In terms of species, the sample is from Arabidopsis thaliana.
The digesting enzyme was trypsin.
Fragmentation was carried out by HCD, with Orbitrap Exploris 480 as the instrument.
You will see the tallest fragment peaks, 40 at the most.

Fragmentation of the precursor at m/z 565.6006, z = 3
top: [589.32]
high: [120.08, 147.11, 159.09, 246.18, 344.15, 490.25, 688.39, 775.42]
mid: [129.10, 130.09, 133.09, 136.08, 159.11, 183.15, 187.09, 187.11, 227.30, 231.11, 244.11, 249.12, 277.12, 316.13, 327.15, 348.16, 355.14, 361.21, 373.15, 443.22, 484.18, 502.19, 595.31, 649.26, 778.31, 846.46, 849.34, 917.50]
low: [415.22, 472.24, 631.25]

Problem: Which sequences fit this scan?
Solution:
1. EGWEFEAASVVEDVK: very strong

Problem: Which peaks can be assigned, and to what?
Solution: y1 +K 147.11; y2 +V 246.18; y3 +D 361.21; y4 +E 490.25; y5 +V 589.32; y6 +V 688.39; y7 +S 775.42; y8 +A 846.46; y9 +A 917.50; b3 +EGW 373.15; b4 +E 502.19; b5 +F 649.26; b6 +E 778.31; b7 +A 849.34; y1-H2O 129.10; y1-NH3 130.09; y4-H2O 472.24; y8-NH3²⁺ 415.22; b3-H2O 355.14; b4-H2O 484.18; b5-H2O 631.25; int. SV-CO 159.11; int. SV 187.11; int. GW 244.11; int. EF-CO 249.12; int. EF 277.12; int. WE 316.13; int. VED 344.15; int. FEA 348.16; int. VVED 443.22; Imm-F 120.08; Imm-W 159.09

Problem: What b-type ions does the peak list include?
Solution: b3, b4, b5, b6 and b7.

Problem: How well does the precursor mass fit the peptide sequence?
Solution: Against the calculated m/z of 565.6018, the error is -2.1 ppm.

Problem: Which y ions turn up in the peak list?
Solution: y1, y2, y3, y4, y5, y6, y7, y8 and y9.

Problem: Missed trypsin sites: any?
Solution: None.